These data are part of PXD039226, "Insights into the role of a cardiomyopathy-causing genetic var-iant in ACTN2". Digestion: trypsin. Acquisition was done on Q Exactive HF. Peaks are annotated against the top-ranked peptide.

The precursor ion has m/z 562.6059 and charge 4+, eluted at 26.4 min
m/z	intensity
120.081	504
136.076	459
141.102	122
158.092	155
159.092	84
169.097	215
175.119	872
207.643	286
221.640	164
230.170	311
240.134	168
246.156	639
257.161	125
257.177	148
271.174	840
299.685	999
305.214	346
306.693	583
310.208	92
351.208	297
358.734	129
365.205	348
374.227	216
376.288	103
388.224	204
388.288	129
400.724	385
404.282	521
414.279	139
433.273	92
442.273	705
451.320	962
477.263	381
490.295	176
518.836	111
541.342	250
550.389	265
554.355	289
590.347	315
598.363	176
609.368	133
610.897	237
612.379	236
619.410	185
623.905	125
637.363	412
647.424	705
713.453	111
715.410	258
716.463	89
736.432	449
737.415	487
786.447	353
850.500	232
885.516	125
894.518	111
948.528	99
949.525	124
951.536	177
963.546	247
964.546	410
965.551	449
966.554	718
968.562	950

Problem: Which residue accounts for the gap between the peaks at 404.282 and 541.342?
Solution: gap=137.060; residue=histidine (H); residue mass=137.059

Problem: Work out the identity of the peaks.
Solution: {"136.076": "Imm-Y", "271.174": "b2²⁺", "305.214": "tag ion", "306.693": "b3²⁺", "376.288": "a1", "388.224": "b4²⁺", "404.282": "b1", "451.320": "y1", "541.342": "b2", "612.379": "b3", "623.905": "y5²⁺"}

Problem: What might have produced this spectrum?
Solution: [TMTpro]-VHAYIISYLK[TMTpro]K[TMTpro] (99%)

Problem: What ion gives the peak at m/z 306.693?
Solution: At m/z 306.693 the ion is b3²⁺, which denotes the first 3 residues (VHA), charge 2+.

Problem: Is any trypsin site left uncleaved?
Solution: Missed cleavages: 1; C-terminal to K10.